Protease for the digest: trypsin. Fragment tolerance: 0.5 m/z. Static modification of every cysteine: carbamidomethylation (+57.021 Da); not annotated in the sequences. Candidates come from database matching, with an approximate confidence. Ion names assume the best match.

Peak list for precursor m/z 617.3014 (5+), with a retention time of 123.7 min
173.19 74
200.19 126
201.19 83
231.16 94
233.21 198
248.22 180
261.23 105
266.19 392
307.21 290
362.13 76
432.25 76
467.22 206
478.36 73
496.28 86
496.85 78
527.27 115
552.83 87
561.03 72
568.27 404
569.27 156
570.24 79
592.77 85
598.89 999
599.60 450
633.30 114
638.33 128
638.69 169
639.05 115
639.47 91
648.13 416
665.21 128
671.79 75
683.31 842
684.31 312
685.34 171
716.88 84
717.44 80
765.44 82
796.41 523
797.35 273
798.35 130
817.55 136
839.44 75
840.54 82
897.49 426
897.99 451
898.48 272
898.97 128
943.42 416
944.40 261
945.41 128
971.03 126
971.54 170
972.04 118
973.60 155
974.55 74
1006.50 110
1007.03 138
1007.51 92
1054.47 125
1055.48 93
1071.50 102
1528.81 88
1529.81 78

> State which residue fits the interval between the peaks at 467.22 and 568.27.
The distance between the peaks is 101.05, which fits the residue mass of threonine (T), 101.05.

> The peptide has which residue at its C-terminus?
Lysine, symbol K.

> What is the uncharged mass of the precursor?
The neutral mass is 3081.471 Da, from (m/z − 1.00728) × 5.

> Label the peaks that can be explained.
y2 = 307.21, y3 = 467.22, y4 = 568.27, y5 = 683.31, y6 = 796.41, y7 = 943.42, y8 = 1071.50, b2 = 266.19, b8^2 = 432.25, b9^2 = 496.28, b10^2 = 552.83, b13^2 = 716.88, b13^3 = 478.36, b16^2 = 897.49, b16^3 = 598.89, b17^2 = 971.03, b17^3 = 648.13, b18^2 = 1006.50, y5-18 = 665.21, y8-17 = 1054.47, b2-18 = 248.22, b3-18^2 = 173.19, b9-18 = 973.60, y4 isotope = 569.27, y5 isotope = 684.31, y6 isotope = 797.35, y7 isotope = 944.40, y8-17 isotope = 1055.48

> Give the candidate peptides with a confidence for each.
{"HKPKATAEQLKTVMDDFAQFLDTCCK": "very strong"}

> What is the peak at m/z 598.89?
The peak at m/z 598.89 is assigned to b16^3, which represents the first 16 residues (HKPKATAEQLKTVMDD), charge 3+.

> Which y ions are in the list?
y2, y3, y4, y5, y6, y7 and y8.

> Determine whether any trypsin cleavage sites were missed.
2, located after K4 and K11.

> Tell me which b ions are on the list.
b2, b8, b9, b10, b13, b16, b17 and b18.